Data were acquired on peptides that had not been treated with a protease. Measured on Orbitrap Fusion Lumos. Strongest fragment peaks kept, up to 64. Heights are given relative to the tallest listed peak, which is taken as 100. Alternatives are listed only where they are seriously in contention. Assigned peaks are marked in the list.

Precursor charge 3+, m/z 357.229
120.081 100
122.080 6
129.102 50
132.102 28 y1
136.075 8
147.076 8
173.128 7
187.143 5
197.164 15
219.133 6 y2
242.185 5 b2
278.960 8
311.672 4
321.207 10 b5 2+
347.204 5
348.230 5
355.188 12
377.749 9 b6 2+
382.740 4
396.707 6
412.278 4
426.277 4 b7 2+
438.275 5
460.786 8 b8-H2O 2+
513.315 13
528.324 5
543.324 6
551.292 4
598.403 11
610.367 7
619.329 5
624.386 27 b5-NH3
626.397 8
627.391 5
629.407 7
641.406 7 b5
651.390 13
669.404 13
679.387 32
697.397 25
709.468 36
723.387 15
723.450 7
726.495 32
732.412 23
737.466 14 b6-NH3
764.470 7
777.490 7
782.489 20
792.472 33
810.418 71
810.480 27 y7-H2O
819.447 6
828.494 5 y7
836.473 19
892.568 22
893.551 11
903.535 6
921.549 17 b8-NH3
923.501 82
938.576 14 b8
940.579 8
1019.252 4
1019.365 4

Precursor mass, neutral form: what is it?
It comes to 1068.665 Da, via (m/z − 1.00728) × 3.

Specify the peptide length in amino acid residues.
It has 9 residues.

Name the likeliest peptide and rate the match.
- KLKDRLPSI, 99%

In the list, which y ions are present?
y1, y2 and y7.

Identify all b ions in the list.
b2, b5, b6, b7 and b8.

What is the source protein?
Protein LBH (LBH, Q53QV2, Homo sapiens), residues 56 to 64.

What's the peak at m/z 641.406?
The ion at m/z 641.406 is b5, corresponding to the first 5 residues (KLKDR), charge 1+.